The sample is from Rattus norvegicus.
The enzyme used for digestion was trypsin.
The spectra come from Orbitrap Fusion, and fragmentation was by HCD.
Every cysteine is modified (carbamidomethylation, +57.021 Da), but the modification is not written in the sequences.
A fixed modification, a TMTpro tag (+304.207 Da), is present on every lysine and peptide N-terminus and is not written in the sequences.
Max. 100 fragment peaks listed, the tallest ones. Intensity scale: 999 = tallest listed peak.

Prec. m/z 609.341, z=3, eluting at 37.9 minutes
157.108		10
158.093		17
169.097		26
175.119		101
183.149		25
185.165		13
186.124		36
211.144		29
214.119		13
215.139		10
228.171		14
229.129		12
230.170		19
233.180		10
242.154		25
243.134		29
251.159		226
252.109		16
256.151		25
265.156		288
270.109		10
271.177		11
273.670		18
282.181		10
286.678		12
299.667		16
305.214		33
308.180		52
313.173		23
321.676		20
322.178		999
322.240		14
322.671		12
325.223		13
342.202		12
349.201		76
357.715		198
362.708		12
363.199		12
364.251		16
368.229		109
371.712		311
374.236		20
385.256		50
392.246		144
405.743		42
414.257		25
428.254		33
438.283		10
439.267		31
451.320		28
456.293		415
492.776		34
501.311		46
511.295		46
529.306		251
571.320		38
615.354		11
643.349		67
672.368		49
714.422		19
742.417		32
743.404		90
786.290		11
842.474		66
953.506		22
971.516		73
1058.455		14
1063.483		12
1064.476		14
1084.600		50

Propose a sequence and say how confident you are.
- SHNVIEVATDAPLR (prob. 99%)

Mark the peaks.
157.108: y1-H2O, 158.093: y1-NH3, 169.097: AP internal, 175.119: y1, 183.149: PL-CO internal, 186.124: NV-CO internal, 211.144: PL internal, 214.119: NV internal, 215.139: IE-CO internal, 243.134: IE internal, 252.109: HN internal, 256.151: b2-H2O²⁺, 265.156: b2²⁺, 271.177: y2-NH3, 282.181: APL internal, 305.214: tag ion, 313.173: b3-H2O²⁺, 322.178: b3²⁺, 342.202: VIE internal, 362.708: b4-H2O²⁺, 363.199: b4-NH3²⁺, 364.251: a1, 368.229: y3-NH3, 371.712: b4²⁺, 385.256: y3, 392.246: b1, 428.254: b5²⁺, 438.283: y4-H2O, 439.267: y4-NH3, 456.293: y4, 492.776: b6²⁺, 501.311: a2, 511.295: b2-H2O, 529.306: b2, 571.320: y5, 615.354: a3, 643.349: b3, 672.368: y6, 714.422: a4, 742.417: b4, 743.404: y7, 842.474: y8, 953.506: y9-H2O, 971.516: y9, 1084.600: y10

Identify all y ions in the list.
y1, y3, y4, y5, y6, y7, y8, y9 and y10.

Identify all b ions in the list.
b1, b2, b3, b4, b5 and b6.